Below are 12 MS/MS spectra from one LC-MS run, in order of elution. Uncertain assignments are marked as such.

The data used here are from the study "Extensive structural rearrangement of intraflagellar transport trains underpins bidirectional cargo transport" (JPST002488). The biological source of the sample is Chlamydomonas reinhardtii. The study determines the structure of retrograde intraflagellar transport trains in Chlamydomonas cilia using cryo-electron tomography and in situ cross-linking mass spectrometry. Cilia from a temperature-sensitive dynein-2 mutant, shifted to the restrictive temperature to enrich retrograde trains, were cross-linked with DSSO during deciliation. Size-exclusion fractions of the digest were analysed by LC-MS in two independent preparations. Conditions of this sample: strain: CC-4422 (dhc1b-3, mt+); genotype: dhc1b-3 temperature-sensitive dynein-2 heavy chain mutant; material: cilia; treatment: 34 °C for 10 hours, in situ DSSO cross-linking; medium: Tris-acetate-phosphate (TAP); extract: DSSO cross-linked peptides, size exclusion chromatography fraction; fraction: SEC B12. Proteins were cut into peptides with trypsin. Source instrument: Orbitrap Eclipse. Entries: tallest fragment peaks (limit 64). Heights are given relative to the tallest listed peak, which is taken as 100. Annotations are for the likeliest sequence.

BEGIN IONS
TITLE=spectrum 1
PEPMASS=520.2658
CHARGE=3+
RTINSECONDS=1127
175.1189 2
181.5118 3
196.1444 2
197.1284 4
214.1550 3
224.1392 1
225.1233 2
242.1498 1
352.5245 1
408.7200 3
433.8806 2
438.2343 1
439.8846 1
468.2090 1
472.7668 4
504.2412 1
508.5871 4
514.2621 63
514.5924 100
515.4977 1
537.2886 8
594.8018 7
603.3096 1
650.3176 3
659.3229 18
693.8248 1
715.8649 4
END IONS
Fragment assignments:
y1 +R 175.12
y4 +EAE 504.24
y5 +V 603.31
y7²⁺ +GR 408.72
y8²⁺ +K 472.77
y9²⁺ +E 537.29
y10²⁺ +D 594.80
y11²⁺ +E 659.32
y11³⁺ 439.88
y12²⁺ +L 715.86
b2 +QL 242.15
y11-H2O²⁺ 650.32
b2-H2O 224.14
b2-NH3 225.12
b4-H2O 468.21
a2 214.16
parent-H2O³⁺ 514.26
parent-NH3³⁺ 514.59
Peptide call: QLEDEKGRVEAER
Est. probability: 99%
PTMs: none; Calculated monoisotopic mass: 1557.7747 Da; Error: +0.6 ppm; Order not shown by the fragments: G7-R8, E10-E12

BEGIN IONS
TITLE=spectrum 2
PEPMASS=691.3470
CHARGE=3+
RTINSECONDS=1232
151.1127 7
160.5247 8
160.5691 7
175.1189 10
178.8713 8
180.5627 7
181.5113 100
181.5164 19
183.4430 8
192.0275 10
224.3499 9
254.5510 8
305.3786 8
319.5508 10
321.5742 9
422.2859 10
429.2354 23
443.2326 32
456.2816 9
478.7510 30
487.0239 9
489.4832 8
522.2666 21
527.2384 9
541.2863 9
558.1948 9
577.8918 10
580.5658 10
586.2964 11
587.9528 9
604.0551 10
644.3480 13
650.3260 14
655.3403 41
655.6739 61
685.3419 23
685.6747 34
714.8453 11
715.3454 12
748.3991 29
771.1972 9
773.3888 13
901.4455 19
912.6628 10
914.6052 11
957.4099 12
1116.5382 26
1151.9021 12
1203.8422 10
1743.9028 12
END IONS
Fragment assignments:
y1 +R 175.12
y6 644.35
y7 +E 773.39
y8 +Q 901.45
y10 +SQ 1116.54
b6 748.40
b7²⁺ +H 443.23
b8²⁺ +A 478.75
b9²⁺ +S 522.27
b10²⁺ +Q 586.30
b11²⁺ +Q 650.33
b12²⁺ +E 714.85
parent-H2O³⁺ 685.34
parent-NH3³⁺ 685.67
b12²⁺+i 715.35
Peptide call: VLRDTYHASQQEQQAAAR
Est. probability: 90%
PTMs: none; Calculated monoisotopic mass: 2071.0195 Da; Error: -0.2 ppm; Order not shown by the fragments: V1-Y6, Q13-A17

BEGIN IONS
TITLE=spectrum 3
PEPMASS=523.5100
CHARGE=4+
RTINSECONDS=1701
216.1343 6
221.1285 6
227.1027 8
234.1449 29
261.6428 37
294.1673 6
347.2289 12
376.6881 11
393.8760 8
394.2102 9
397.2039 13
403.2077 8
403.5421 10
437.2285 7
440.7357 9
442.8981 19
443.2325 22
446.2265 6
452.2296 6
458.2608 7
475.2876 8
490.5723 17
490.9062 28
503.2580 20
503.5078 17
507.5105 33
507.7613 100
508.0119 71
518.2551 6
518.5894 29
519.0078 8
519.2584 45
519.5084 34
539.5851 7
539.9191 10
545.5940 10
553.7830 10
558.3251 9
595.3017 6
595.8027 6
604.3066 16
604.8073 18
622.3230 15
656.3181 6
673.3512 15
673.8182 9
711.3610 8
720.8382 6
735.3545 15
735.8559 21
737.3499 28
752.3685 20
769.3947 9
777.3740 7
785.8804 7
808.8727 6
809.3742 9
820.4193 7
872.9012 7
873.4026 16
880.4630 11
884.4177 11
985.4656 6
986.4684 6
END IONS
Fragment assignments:
y2 +SK 234.14
y3 +L 347.23
y4 +Q 475.29
y5 +M[Oxidation] 622.32
y6 +D 737.35
y7 +F 884.42
y8 +T 985.47
b2 +HR 294.17
b4²⁺ +ID 261.64
b6 +TE 752.37
b6²⁺ 376.69
b7 +K 880.46
b7²⁺ 440.74
b9²⁺ +PE 553.78
b10²⁺ +T 604.31
b10³⁺ 403.21
b11³⁺ +F 452.23
b12²⁺ +D 735.35
b12³⁺ 490.57
b13²⁺ +M[Oxidation] 808.87
b13³⁺ 539.59
b14²⁺ +Q 872.90
y2-H2O 216.13
y4-NH3 458.26
y5-CH4SO 558.33
y6-CH4SO 673.35
y7-CH4SO 820.42
b10-H2O²⁺ 595.30
parent-CH4SO⁴⁺ 507.51
parent-H2O⁴⁺ 519.01
parent-NH3⁴⁺ 519.26
b10³⁺+i 403.54
b12³⁺+i 490.91
parent-NH3⁴⁺+i 519.51
b13³⁺+i 539.92
b10-H2O²⁺+i 595.80
b10²⁺+i 604.81
b12²⁺+i 735.86
b13²⁺+i 809.37
y8+i 986.47
Peptide call: HRIDTEKPETFDM[Oxidation]QLSK
Est. probability: 99%
PTMs: oxidation on M13; Calculated monoisotopic mass: 2090.0103 Da; Error: +0.3 ppm; Order not shown by the fragments: H1-R2, I3-D4, T5-E6, P8-E9, S16-K17

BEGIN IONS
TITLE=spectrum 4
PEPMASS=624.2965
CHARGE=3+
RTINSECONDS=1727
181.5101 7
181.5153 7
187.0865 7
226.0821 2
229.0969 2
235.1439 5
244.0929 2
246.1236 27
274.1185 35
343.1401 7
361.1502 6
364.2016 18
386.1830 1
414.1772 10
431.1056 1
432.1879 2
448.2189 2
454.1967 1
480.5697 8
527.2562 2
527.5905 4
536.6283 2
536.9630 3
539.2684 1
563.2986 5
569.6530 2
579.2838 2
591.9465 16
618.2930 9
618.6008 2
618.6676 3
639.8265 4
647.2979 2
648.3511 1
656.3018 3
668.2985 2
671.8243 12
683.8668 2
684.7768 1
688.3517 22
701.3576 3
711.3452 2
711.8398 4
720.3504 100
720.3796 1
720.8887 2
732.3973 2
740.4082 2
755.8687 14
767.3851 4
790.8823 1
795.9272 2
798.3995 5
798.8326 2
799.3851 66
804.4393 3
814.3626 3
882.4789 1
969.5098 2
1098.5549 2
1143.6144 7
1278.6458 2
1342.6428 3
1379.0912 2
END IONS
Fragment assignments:
y7 882.48
y8 +S 969.51
y9 +E 1098.55
y11 +PM[Oxidation] 1342.64
y11²⁺ 671.82
y12²⁺ +P 720.35
y13²⁺ +A 755.87
y14²⁺ +S 799.39
b2 +SW 274.12
b3 +S 361.15
b4 +A 432.19
y11-CH4SO 1278.65
y11-CH4SO²⁺ 639.83
y12-CH4SO²⁺ 688.35
y12-H2O²⁺ 711.35
y12-NH3²⁺ 711.84
y14-CH4SO²⁺ 767.39
b3-H2O 343.14
b4-H2O 414.18
a2 246.12
parent-H2O³⁺ 618.29
Peptide call: SWSAPPM[Oxidation]ESPRPEQQK
Est. probability: 90%
PTMs: oxidation on M7; Calculated monoisotopic mass: 1869.8679 Da; Error: -0.1 ppm; Order not shown by the fragments: S1-W2, P6-M7, P10-K16

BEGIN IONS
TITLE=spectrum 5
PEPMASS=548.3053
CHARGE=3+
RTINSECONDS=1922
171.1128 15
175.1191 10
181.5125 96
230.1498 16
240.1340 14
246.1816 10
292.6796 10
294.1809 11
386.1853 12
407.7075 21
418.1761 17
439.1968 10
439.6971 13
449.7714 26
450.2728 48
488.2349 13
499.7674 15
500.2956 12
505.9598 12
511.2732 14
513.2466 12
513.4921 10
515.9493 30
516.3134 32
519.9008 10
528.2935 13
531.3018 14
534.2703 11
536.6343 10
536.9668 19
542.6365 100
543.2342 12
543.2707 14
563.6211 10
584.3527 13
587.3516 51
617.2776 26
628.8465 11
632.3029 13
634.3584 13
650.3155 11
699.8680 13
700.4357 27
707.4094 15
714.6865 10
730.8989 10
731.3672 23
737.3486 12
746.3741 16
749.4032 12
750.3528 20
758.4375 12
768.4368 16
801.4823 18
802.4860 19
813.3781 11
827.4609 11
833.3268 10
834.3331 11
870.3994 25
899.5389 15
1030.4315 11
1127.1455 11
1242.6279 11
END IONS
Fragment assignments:
y2 +VK 246.18
y4²⁺ +VN 230.15
y5 +G 516.31
y6 +A 587.35
y6²⁺ 294.18
y7 +L 700.44
y8 +T 801.48
y9²⁺ +P 449.77
b4 488.23
b5 +E 617.28
y8+i 802.49
Peptide call: [Acetyl]-STKEEKPTLAGVNVK
Est. probability: 99%
PTMs: acetylation on the N-terminus; Calculated monoisotopic mass: 1641.8938 Da; Error: +0.2 ppm; Order not shown by the fragments: S1-E4, V12-N13, V14-K15

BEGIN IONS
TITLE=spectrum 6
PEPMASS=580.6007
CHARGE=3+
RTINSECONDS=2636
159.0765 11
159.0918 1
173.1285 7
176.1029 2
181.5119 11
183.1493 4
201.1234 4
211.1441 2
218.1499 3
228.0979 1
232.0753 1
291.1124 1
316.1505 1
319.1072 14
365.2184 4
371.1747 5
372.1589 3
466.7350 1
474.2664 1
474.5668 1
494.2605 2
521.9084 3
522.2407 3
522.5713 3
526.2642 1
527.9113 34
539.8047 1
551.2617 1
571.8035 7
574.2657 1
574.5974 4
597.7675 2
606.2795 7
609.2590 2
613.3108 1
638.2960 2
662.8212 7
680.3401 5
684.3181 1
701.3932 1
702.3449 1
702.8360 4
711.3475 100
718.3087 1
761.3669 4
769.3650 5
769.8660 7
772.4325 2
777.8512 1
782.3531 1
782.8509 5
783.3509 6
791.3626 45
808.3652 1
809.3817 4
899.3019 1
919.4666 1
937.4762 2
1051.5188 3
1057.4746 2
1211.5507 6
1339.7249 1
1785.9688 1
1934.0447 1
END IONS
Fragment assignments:
y2 +AK 218.15
y3 +F 365.22
y4 +E 494.26
y5 +W 680.34
y6 +E 809.38
y7 +K 937.48
y8 +N 1051.52
y8²⁺ 526.26
y9 +C[Carbamidomethyl] 1211.55
y9²⁺ 606.28
y10²⁺ +L 662.82
y11²⁺ +P 711.35
y11³⁺ 474.57
y12²⁺ +C[Carbamidomethyl] 791.36
y12³⁺ 527.91
b2 +SA 159.08
b3 +C[Carbamidomethyl] 319.11
y2-NH3 201.12
y7-H2O 919.47
y9-NH3²⁺ 597.77
y11-H2O²⁺ 702.34
y11-NH3²⁺ 702.84
y12-H2O²⁺ 782.35
y12-NH3²⁺ 782.85
a3 291.11
parent-H2O³⁺ 574.60
PL-CO internal 183.15
PL internal 211.14
AC[Carbamidomethyl] internal 232.08
C[Carbamidomethyl]PL internal 371.17
PLC[Carbamidomethyl]NK internal 613.31
W immonium 159.09
y12-NH3²⁺+i 783.35
Peptide call: SAC[Carbamidomethyl]PLC[Carbamidomethyl]NKEWEFAK
Est. probability: 99%
PTMs: carbamidomethylation on C3 and carbamidomethylation on C6; Calculated monoisotopic mass: 1738.7807 Da; Error: -0.3 ppm; Order not shown by the fragments: S1-A2, A13-K14

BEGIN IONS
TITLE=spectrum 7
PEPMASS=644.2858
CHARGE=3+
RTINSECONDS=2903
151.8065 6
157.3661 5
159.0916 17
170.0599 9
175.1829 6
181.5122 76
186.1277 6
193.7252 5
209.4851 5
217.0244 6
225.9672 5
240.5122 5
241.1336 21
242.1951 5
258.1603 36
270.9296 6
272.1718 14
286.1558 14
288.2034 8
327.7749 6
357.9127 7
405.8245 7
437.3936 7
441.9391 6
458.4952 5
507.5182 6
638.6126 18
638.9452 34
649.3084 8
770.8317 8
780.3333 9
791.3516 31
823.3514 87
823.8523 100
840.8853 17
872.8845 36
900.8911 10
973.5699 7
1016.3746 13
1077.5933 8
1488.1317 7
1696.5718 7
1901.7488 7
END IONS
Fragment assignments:
y2 +LR 288.20
y13²⁺ 823.35
y14²⁺ +V 872.88
b2 +WV 286.16
y12-H2O²⁺ 770.83
y13-CH4SO²⁺ 791.35
y14-CH4SO²⁺ 840.89
a2 258.16
parent-NH3³⁺ 638.61
W immonium 159.09
parent-NH3³⁺+i 638.95
y13²⁺+i 823.85
Peptide call: WVSDM[Oxidation]LRGDDC[Carbamidomethyl]YELR
Est. probability: 60%
Close rivals: something else (40%)

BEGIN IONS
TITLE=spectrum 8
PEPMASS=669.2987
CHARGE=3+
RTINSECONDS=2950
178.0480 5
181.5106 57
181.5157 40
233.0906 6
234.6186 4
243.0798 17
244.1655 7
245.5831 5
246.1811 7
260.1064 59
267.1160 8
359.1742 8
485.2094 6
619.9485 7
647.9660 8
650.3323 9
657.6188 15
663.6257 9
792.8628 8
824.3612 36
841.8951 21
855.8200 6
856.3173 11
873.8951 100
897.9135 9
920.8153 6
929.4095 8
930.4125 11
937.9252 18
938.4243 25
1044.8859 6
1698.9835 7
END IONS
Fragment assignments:
y2 +VK 246.18
y5 +WSM 650.33
y13²⁺ 824.36
y14²⁺ +V 873.90
y15²⁺ +Q 937.93
b2 +MQ 260.11
b3 +V 359.17
y14-CH4SO²⁺ 841.90
y15-NH3²⁺ 929.41
b2-NH3 243.08
parent-CH4SO³⁺ 647.97
parent-NH3³⁺ 663.63
y15²⁺+i 938.42
Peptide call: MQVTM[Oxidation]DRYEADWSMVK
Est. probability: 80%
Close rivals: MQVTMDRYEADWSM[Oxidation]VK (5%)
Too few site-determining ions to place the modification firmly.

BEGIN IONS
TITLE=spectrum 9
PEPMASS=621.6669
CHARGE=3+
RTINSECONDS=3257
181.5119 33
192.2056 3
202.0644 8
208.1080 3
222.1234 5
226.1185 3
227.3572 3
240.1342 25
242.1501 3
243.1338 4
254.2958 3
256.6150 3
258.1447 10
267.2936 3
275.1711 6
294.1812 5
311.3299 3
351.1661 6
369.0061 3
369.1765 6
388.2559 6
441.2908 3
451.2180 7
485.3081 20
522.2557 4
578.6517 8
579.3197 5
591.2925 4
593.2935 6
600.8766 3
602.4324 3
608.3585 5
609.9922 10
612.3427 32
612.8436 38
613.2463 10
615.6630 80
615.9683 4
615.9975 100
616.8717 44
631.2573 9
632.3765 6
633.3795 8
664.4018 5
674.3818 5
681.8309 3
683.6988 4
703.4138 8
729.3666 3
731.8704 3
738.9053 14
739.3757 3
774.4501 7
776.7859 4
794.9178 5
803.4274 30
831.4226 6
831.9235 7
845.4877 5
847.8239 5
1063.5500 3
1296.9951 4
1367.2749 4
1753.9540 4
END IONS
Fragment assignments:
y2 +QK 275.17
y3 +L 388.26
y5 +YI 664.40
y10²⁺ 616.87
y11²⁺ +D 674.38
y12²⁺ +E 738.91
y13²⁺ +E 803.43
y14³⁺ +K 578.65
b2 +EK 258.14
b5 +EED 631.26
b11²⁺ 681.83
b13²⁺ +IL 794.92
y10-NH3²⁺ 608.36
b2-H2O 240.13
b3-H2O 369.18
b5-H2O 613.25
b10-H2O²⁺ 591.29
b12-H2O²⁺ 729.37
parent-H2O³⁺ 615.66
LQ internal 242.15
parent-H2O³⁺+i 616.00
Peptide call: EKEEDLRIADYILQK
Est. probability: 99%
PTMs: none; Calculated monoisotopic mass: 1861.9785 Da; Error: +0.2 ppm; Order not shown by the fragments: L6-D10, Q14-K15

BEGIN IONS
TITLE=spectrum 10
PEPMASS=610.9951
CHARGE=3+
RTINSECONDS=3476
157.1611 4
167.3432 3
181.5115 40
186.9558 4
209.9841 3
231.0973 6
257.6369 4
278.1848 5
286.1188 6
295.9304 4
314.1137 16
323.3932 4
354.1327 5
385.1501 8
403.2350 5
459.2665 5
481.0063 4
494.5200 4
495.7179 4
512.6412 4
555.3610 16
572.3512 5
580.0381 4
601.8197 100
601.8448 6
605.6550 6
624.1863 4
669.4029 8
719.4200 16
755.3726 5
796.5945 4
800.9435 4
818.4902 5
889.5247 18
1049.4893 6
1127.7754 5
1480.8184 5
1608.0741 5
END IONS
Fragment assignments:
y5 555.36
y5²⁺ 278.18
y6 +N 669.40
y14²⁺ 800.94
b2 +TE 231.10
b9 1049.49
Peptide call: TEAYRDALELNPGLLR
Est. probability: 90%
PTMs: none; Calculated monoisotopic mass: 1829.9636 Da; Error: -0.0 ppm; Order not shown by the fragments: T1-E2, A3-E9, P12-R16

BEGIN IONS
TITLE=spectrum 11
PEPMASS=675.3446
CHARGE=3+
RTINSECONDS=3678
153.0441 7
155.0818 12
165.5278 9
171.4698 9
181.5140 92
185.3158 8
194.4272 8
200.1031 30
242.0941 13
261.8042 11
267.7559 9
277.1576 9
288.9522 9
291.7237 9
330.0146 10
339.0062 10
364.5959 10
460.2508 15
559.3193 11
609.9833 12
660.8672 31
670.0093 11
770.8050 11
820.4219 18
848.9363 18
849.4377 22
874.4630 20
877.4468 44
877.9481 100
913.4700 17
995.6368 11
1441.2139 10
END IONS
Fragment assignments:
y4 460.25
y5 +V 559.32
y8 +SDI 874.46
y12²⁺ 660.87
y15²⁺ +GFD 820.42
y16²⁺ +G 848.94
y17²⁺ +G 877.45
b3 +AGA 200.10
y16²⁺+i 849.44
Peptide call: AGAAGGGFDPLHVSDIVSPTR
Est. probability: 90%
PTMs: none; Calculated monoisotopic mass: 2023.0123 Da; Error: -0.2 ppm; Order not shown by the fragments: A1-A3, G7-D9, P10-V13, S14-I16, S18-R21

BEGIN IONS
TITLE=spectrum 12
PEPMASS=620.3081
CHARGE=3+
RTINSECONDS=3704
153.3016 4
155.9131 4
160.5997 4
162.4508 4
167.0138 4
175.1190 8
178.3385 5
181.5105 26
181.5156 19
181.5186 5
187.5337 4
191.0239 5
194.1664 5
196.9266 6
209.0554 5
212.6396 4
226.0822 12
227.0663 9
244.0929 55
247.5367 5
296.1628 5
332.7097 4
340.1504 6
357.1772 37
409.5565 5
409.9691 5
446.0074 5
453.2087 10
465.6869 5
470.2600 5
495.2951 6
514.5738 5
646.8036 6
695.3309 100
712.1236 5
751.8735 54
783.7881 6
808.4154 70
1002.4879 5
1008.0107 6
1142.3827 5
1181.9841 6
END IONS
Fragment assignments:
y1 +R 175.12
y3 +YD 453.21
y10²⁺ 646.80
y11²⁺ +P 695.33
y12²⁺ +L 751.87
y13²⁺ +L 808.42
b2 +DQ 244.09
b3 +L 357.18
b4 +L 470.26
b2-H2O 226.08
b2-NH3 227.07
b3-NH3 340.15
Peptide call: DQLLPRPWAVDDYDR
Est. probability: 90%
PTMs: none; Calculated monoisotopic mass: 1857.9010 Da; Error: +0.8 ppm; Order not shown by the fragments: D1-Q2, R6-D12, Y13-D14